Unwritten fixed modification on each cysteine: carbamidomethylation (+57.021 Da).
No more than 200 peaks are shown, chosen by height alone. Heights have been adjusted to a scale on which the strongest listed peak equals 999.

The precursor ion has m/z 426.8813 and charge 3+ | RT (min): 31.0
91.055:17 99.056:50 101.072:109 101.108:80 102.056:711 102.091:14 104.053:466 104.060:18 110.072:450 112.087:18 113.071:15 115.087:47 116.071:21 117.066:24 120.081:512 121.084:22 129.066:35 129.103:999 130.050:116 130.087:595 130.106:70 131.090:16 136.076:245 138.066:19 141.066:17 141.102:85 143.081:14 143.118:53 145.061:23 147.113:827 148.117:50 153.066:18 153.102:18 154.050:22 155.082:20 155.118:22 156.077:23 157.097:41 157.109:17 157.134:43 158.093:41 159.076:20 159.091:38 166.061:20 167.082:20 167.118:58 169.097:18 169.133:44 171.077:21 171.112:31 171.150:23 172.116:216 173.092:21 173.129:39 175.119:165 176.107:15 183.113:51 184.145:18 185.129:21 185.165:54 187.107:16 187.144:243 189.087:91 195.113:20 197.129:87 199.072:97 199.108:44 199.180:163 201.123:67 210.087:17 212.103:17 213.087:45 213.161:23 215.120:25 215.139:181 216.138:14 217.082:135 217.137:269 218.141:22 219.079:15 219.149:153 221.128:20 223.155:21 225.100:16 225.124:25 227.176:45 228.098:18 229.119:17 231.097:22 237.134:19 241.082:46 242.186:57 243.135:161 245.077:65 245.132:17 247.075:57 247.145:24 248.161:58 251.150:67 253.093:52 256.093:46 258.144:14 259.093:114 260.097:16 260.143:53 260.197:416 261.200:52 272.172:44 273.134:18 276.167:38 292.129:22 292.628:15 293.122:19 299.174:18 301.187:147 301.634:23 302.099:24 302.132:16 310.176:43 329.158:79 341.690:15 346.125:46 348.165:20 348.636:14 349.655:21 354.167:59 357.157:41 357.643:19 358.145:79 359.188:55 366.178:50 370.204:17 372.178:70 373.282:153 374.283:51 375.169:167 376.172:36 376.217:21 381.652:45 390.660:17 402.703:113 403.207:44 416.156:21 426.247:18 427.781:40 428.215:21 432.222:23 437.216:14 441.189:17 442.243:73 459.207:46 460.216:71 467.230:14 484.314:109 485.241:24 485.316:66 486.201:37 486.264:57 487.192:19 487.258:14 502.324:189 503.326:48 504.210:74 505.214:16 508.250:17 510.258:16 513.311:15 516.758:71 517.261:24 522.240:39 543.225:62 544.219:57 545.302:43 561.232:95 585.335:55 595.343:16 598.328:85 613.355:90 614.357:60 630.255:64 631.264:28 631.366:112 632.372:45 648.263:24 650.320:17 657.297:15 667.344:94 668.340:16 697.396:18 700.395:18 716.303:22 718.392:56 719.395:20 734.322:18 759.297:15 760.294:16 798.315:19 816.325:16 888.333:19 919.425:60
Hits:
#1 KMDEGSEELLK	secure, 99%
Modifications: none; Elemental formula: C53H91N13O21S; Monoisotopic mass: 1277.6173 Da; Share of listed intensity explained: 47%; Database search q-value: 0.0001; Protein match: ATP synthase subunit alpha (atpA, G9FIC2); Location: 481-491; Protein's organism: Phaeocystis antarctica; Precursor neutral mass: 1277.622 Da; Order not shown by the fragments: K1-M2
Peak assignments: 147.113 (y1 +K), 260.197 (y2 +L), 373.282 (y3 +L), 187.144 (y3++), 502.324 (y4 +E), 631.366 (y5 +E), 718.392 (y6 +S), 260.143 (b2 +KM), 375.169 (b3 +D), 504.210 (b4 +E), 561.232 (b5 +G), 648.263 (b6 +S), 129.103 (y1-H2O), 130.087 (y1-NH3), 242.186 (y2-H2O), 484.314 (y4-H2O), 613.355 (y5-H2O), 700.395 (y6-H2O), 357.157 (b3-H2O), 358.145 (b3-NH3), 486.201 (b4-H2O), 543.225 (b5-H2O), 630.255 (b6-H2O), 759.297 (b7-H2O), 888.333 (b8-H2O), 101.108 (a1), 302.099 (internal DEG), 346.125 (internal SEE), 354.167 (internal EEL-H2O), 372.178 (internal EEL), 459.207 (internal SEEL), 102.056 (immonium E), 104.053 (immonium M), 130.106 (y1-H2O M+1), 131.090 (y1-NH3 M+1), 148.117 (y1 M+1), 261.200 (y2 M+1), 374.283 (y3 M+1), 376.172 (b3 M+1), 485.316 (y4-H2O M+1), 503.326 (y4 M+1), 505.214 (b4 M+1), 614.357 (y5-H2O M+1), 631.264 (b6-H2O M+1), 632.372 (y5 M+1), 719.395 (y6 M+1)

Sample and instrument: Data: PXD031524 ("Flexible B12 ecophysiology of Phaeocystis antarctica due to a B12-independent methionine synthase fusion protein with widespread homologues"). Organism(s): Phaeocystis antarctica. The proteins had been digested by trypsin. The mass spectrometer used for acquisition was Q Exactive.